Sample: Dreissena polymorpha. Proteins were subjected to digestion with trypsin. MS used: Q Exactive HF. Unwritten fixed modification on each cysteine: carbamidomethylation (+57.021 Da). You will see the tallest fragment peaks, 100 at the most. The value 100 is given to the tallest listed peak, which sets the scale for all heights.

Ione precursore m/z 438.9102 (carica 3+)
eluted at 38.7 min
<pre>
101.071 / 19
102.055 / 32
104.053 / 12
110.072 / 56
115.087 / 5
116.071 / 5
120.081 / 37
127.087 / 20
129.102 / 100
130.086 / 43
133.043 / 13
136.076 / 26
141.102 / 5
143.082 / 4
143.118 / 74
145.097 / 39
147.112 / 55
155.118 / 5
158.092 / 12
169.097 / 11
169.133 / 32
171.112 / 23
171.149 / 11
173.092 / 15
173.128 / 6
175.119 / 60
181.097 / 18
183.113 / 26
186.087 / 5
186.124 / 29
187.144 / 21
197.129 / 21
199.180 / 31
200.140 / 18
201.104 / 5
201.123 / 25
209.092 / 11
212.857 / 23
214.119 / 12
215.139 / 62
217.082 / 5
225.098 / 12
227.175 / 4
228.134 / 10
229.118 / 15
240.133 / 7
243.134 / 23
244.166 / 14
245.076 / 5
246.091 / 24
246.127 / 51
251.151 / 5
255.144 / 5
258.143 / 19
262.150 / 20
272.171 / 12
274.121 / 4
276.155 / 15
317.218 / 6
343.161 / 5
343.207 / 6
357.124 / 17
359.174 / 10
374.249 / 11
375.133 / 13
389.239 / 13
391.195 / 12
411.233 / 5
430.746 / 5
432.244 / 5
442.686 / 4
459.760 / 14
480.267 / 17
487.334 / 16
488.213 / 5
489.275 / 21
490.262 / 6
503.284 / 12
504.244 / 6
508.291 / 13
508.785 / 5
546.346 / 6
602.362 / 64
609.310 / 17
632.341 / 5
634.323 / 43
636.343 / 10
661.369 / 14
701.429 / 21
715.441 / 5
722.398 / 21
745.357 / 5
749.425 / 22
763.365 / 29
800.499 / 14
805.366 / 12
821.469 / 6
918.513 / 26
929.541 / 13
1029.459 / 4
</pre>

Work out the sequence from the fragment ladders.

The precursor, m/z 438.9102 with charge state 3+, has neutral mass 1313.709 Da.

Beginning at water plus a proton (19.018), read the y ions from the C-terminus:
y1 175.119: +156.101 = R
y2 272.171: +97.052 = P
y3 343.207: +71.036 = A
y4 480.267: +137.060 = H
y5 609.310: +129.043 = E
y6 722.398: +113.088 = L/I
y7 821.469: +99.071 = V
y8 918.513: +97.044 = P
Subtracting the last y ion from MH+: 396.20 = a gap that this step does not resolve

These singly charged ions give only part of the sequence: <396.20>PVLEHAPR. I and L are not distinguished.

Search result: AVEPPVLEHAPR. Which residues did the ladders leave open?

AVEP accounts for the 396.20 gap (calc. 396.201).
The whole peptide comes to 1313.709 Da, against 1313.709 measured.

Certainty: almost certain
Interpreted peaks:
ion	m/z
E immonium	102.055
H immonium	110.072
a2+	143.118
y1-NH3+	158.092
b2+	171.112
y1+	175.119
y2-NH3+	255.144
y2+	272.171
y3+	343.207
y7++	411.233
y8++	459.760
y4+	480.267
y9++	508.291
y5+	609.310
y6+	722.398
y7+	821.469
y8+	918.513